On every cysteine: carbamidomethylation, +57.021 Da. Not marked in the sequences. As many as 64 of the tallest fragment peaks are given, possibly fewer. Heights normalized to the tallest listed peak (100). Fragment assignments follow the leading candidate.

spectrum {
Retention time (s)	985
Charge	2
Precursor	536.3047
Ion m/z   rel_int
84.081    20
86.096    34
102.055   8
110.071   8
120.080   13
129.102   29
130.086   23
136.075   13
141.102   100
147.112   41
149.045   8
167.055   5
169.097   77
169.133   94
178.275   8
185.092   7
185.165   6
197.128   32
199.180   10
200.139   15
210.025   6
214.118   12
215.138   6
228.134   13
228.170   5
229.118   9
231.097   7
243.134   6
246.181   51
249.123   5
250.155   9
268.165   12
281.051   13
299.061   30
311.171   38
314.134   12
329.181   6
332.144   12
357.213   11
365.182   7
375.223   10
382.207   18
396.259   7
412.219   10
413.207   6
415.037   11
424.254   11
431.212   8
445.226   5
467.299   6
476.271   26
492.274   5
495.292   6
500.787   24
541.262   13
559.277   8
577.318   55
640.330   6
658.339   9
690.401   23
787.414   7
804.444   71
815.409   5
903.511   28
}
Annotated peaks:
84.081 Imm-K-NH3
86.096 Imm-L/I
102.055 Imm-E
129.102 y(1)-H2O
130.086 y(1)-NH3
141.102 a(2)
147.112 y(1)
169.097 b(2)
169.133 int PV-CO
197.128 int PV
200.139 int NI-CO
214.118 int VN
215.138 int IT
228.134 int NI
228.170 y(2)-H2O
229.118 int EV
231.097 int TE
246.181 y(2)
250.155 b(3)-H2O
268.165 b(3)
311.171 int PVN
314.134 int TTE-H2O
329.181 int NIT
332.144 int TTE
357.213 y(3)-H2O
365.182 b(4)-NH3
375.223 y(3)
382.207 b(4)
424.254 int PVNI
431.212 int TTEV
445.226 int ITTE
467.299 a(5)
476.271 y(4)
492.274 y(9)-NH3²⁺
495.292 b(5)
500.787 y(9)²⁺
577.318 y(5)
690.401 y(6)
787.414 y(7)-NH3
804.444 y(7)
903.511 y(8)
Proposed peptide: APVNITTEVK (prob. 99%)
Modified residues: none | Calculated monoisotopic mass: 1070.5972 Da | Precursor mass error: -2.2 ppm | Explained intensity: 82% | Bonds covered: 9 of 9 | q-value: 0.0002 | Measured neutral mass: 1070.595 Da | Order not shown by the fragments: none

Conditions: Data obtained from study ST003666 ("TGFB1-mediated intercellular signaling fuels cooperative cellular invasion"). The sample material stems from Homo sapiens. Experimental condition: material: conditioned medium; strain: leader subpopulation. The proteins were cleaved with trypsin. The peptide ions were fragmented by HCD; the mass spectrometer was Thermo Orbitrap Fusion Lumos Tribrid.